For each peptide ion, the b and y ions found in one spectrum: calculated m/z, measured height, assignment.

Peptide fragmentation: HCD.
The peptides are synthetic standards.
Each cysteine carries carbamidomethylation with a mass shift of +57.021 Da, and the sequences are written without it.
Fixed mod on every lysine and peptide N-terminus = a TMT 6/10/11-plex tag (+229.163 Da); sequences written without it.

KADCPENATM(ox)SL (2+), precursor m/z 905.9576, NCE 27
219.134	2	y2
366.169	18	y3
467.217	15	y4
538.254	5	y5
580.313	15	b6++
587.428	11	b1
637.334	22	b7++
652.297	8	y6
658.465	5	b2
672.853	51	b8++
723.377	74	b9++
773.492	86	b3
796.894	100	b10++
840.410	73	b11++
878.392	18	y8
933.523	19	b4
1038.423	35	y9
1159.618	15	b6
1273.661	10	b7
1344.698	14	b8
1445.746	8	b9

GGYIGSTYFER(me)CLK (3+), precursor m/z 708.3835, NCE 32
287.192	15	b1
344.213	10	b2
376.276	69	y1
410.257	100	y4++
489.360	42	y2
507.276	46	b3
548.313	15	y6++
620.361	43	b4
649.390	100	y3
737.880	22	b11++
752.395	50	y10++
764.414	20	b6
808.937	37	y11++
817.895	16	b12++
865.462	40	b7
918.979	26	y13++
1028.525	29	b8
1304.636	28	b10

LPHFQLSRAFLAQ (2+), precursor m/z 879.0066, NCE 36
147.076	18	y1
218.114	8	y2
343.254	100	b1
440.307	3	b2
483.292	5	b6++
526.808	3	b7++
577.366	7	b3
604.859	6	b8++
659.357	8	y11++
705.404	7	y6
707.883	7	y12++
713.911	5	b10++
724.434	5	b4
770.453	11	b11++
792.436	7	y7
905.520	8	y8
965.577	4	b6
1033.579	14	y9
1052.609	3	b7
1180.647	36	y10
1317.706	9	y11
1414.759	86	y12

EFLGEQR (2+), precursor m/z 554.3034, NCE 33
175.119	29	y1
303.178	100	y2
359.213	19	b1
489.242	6	y4
506.281	15	b2
602.326	5	y5
619.365	20	b3
676.387	15	b4
749.394	11	y6
805.429	50	b5
933.488	8	b6

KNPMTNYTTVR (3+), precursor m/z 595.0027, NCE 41
175.119	100	y1
274.187	8	y2
294.218	19	b1++
351.239	65	b2++
375.235	6	y3
399.766	19	b3++
465.286	25	b4++
476.283	9	y4
515.810	21	b5++
572.831	65	b6++
587.428	10	b1
639.346	11	y5
654.363	18	b7++
701.471	14	b2
704.887	9	b8++
753.389	15	y6
755.410	3	b9++
804.945	19	b10++
854.437	28	y7
929.564	2	b4
985.477	11	y8
1082.530	36	y9
1144.655	2	b6
1196.573	17	y10

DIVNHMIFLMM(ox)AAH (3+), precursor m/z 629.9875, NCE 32
156.077	39	y1
227.114	8	y2
298.151	5	y3
345.197	3	b1
404.729	100	b5++
445.186	4	y4
458.281	4	b2
470.250	47	b6++
526.792	28	b7++
557.350	8	b3
576.227	7	y5
600.326	21	b8++
656.868	18	b9++
671.393	52	b4
689.311	7	y6
722.388	7	b10++
772.383	10	y13++
795.906	8	b11++
808.451	11	b5
831.424	5	b12++
836.379	17	y7
939.492	1	b6
949.463	14	y8
1052.576	2	b7
1080.504	4	y9

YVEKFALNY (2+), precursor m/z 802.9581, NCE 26
296.124	4	y2
393.234	16	b1
489.805	9	b4++
492.302	10	b2
563.339	22	b5++
598.858	65	b6++
621.345	12	b3
655.400	94	b7++
712.421	100	b8++
978.602	3	b4
984.572	10	y6
1113.614	11	y7
1125.671	3	b5
1196.708	5	b6
1212.683	14	y8
1309.792	5	b7

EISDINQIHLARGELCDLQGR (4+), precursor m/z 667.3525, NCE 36
175.119	13	y1
232.140	3	y2
359.213	7	b1
360.199	4	y3
472.297	10	b2
473.283	22	y4
508.928	17	y13+++
546.623	1	y14+++
559.329	8	b3
588.310	7	y5
589.309	2	y15+++
602.662	1	b14+++
627.323	1	y16+++
637.817	16	y11++
640.346	8	b9++
665.018	2	y17+++
674.356	100	b4
694.359	37	y12++
696.888	2	b10++
732.042	3	b17+++
732.371	6	y19+++
748.341	6	y6
762.889	92	y13++
787.440	30	b5
810.457	2	b12++
819.431	30	y14++
838.968	2	b13++
861.425	5	y7
883.460	19	y15++
901.483	26	b6
903.489	5	b14++
940.481	16	y16++
1029.541	19	b7
1047.489	6	y9
1054.537	3	y18++
1097.560	3	b17++
1098.053	5	y19++
1142.625	6	b8

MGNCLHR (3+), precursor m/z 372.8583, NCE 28
156.593	14	y2++
175.119	44	y1
213.135	4	y3++
293.150	10	y4++
312.178	100	y2
361.211	19	b1
418.232	40	b2
425.262	42	y3
532.275	64	b3
585.293	13	y4
692.306	22	b4
699.336	1	y5
756.357	4	y6
805.390	4	b5

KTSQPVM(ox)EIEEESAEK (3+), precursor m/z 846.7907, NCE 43
294.218	3	b1++
344.742	5	b2++
376.276	43	y1
388.258	23	b3++
452.287	100	b4++
500.813	21	b5++
505.318	18	y2
550.347	40	b6++
576.355	15	y3
587.428	11	b1
623.865	8	b7++
663.387	19	y4
688.386	3	b8++
688.476	4	b2
775.508	8	b3
792.430	6	y5
903.566	18	b4
921.473	7	y6
1000.619	1	b5
1050.515	7	y7
1099.688	3	b6
1163.599	2	y8

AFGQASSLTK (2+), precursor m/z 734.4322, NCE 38
301.207	100	b1
376.276	64	y1
448.276	47	b2
477.323	49	y2
505.297	22	b3
590.407	19	y3
633.356	39	b4
677.440	32	y4
704.393	26	b5
764.472	28	y5
791.425	10	b6
835.509	20	y6
878.457	16	b7
963.567	6	y7
991.541	9	b8
1020.589	7	y8
1167.657	10	y9

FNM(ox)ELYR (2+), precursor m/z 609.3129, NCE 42
175.119	100	y1
338.182	12	y2
377.239	25	b1
451.266	32	y3
491.282	34	b2
580.309	12	y4
638.317	5	b3
767.360	9	b4
880.444	2	b5

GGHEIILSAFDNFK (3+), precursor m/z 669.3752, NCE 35
241.140	5	b3++
305.661	63	b4++
362.203	100	b5++
376.276	22	y1
418.745	57	b6++
475.287	15	b7++
481.272	7	b3
518.803	7	b8++
523.344	14	y2
554.322	2	b9++
610.315	21	b4
637.387	22	y3
685.369	2	b11++
723.399	18	b5
752.414	24	y4
836.483	11	b6
899.482	24	y5
949.567	3	b7
970.520	10	y6
1057.552	17	y7
1170.636	7	y8
1283.720	2	y9